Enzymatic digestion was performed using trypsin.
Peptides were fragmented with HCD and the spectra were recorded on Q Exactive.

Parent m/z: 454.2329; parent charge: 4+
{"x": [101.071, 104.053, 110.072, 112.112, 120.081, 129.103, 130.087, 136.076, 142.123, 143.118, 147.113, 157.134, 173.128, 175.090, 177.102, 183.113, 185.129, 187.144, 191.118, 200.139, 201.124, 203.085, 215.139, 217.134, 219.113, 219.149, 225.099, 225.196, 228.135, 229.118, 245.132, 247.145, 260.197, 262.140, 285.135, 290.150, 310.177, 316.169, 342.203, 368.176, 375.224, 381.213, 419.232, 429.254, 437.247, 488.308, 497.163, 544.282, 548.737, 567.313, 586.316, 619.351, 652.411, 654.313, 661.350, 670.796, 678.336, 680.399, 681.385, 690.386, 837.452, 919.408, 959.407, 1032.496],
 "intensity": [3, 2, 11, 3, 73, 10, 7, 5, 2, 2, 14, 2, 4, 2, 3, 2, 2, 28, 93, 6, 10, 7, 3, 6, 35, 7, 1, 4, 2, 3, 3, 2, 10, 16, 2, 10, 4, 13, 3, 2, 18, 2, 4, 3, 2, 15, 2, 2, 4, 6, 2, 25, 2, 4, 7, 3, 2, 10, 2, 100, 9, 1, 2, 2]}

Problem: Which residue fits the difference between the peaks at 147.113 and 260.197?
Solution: Between the peaks lies a gap of 113.084, matching leucine or isoleucine (L/I), for which the residue mass is 113.084.

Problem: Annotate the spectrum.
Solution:
147.11	y1
260.20	y2
375.22	y3
919.41	y7
1032.50	y8
678.34	y11²⁺
215.14	b2
129.10	y1-H2O
130.09	y1-NH3
187.14	a2
497.16	int. HEDD
110.07	imm(H)
120.08	imm(F)
136.08	imm(Y)

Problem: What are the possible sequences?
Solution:
  TLPFHSVIYHEDDIK | 99%
Probable co-eluting peptide: AFAMIIDK, 2+, precursor 454.75. Ions: b2 219.11, y2 262.14, b3 290.15, y4 488.31, y5 619.35, y6 690.39, y7 837.45